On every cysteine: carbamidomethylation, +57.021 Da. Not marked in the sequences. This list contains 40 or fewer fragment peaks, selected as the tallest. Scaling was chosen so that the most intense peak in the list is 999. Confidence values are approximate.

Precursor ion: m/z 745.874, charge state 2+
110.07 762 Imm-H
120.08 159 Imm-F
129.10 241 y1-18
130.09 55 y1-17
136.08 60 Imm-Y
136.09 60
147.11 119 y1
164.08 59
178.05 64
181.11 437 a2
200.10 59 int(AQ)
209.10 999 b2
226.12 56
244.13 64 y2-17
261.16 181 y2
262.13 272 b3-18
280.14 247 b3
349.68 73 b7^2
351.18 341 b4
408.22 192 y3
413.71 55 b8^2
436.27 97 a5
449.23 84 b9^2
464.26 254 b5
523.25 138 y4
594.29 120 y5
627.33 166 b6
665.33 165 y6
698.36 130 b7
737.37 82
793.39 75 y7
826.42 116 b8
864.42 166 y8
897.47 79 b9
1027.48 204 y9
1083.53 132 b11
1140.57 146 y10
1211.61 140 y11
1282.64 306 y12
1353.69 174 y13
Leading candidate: HAAALYAQAADFNK (0.99)
Molecular formula: C67H99N19O20; Theoretical neutral mass: 1489.7314 Da; Explained intensity: 96%; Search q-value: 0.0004; Measured neutral mass: 1489.733 Da; Order taken from the database: none

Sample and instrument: Experimental condition: organism: bacterioplankton community (unclassified bacteria); material: seawater, 0.2-3 µm filter fraction (free-living bacteria); setting: coastal North Sea, 1 m depth, spring phytoplankton bloom; time: sampling day 7; time of day: 9 pm (late); fraction: gel slice 19. Proteins were proteolysed with trypsin. Setup: Q Exactive, HCD.